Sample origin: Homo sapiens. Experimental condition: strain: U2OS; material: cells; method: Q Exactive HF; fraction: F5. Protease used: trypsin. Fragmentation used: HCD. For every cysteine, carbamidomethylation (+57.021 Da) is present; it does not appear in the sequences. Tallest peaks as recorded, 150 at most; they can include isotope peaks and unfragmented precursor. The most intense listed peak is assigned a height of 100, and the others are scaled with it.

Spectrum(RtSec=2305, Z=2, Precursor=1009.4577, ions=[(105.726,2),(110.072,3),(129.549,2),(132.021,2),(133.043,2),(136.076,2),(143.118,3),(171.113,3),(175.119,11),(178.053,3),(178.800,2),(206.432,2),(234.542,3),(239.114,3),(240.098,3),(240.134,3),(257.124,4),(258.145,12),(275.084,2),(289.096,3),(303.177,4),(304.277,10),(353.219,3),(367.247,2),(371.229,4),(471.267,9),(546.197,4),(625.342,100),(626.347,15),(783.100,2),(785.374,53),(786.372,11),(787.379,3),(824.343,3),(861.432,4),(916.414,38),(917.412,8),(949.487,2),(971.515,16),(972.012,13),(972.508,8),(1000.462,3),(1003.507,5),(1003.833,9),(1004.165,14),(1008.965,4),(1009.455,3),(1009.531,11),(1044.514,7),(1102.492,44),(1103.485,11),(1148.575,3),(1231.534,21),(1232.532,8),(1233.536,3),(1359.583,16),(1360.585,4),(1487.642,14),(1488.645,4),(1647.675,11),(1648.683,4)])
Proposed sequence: AVSLCQQEWMCPGPAQR
Assignment confidence: firm, 99%
Chemical formula: C84H132N26O26S3 | Monoisotopic mass: 2016.8968 Da | Precursor error: +2.0 ppm | Protein: Zinc finger and SCAN domain-containing protein 32 (ZSCAN32, Q9NX65) | Residues: 218-234 | Residues whose order the peaks leave open: A1-V2, P12-G13, P14-A15
Ions assigned: 133.04 = imm C(cam), 143.12 = a2, 171.11 = b2, 175.12 = y1, 240.13 = b3-18, 257.12 = QQ internal, 258.15 = b3, 289.10 = CQ internal, 303.18 = y2, 353.22 = b4-18, 371.23 = b4, 471.27 = y4, 546.20 = CQQE internal, 625.34 = y6, 626.35 = y6 M+1, 785.37 = y7, 786.37 = y7 M+1, 787.38 = y7 M+2, 824.34 = y13^2, 916.41 = b8, 917.41 = b8 M+1, 1000.46 = p-18^2, 1009.46 = p^2, 1102.49 = b9, 1231.53 = y10, 1232.53 = y10 M+1, 1233.54 = y10 M+2, 1359.58 = y11, 1360.59 = y11 M+1, 1487.64 = y12, 1488.65 = y12 M+1, 1647.68 = y13, 1648.68 = y13 M+1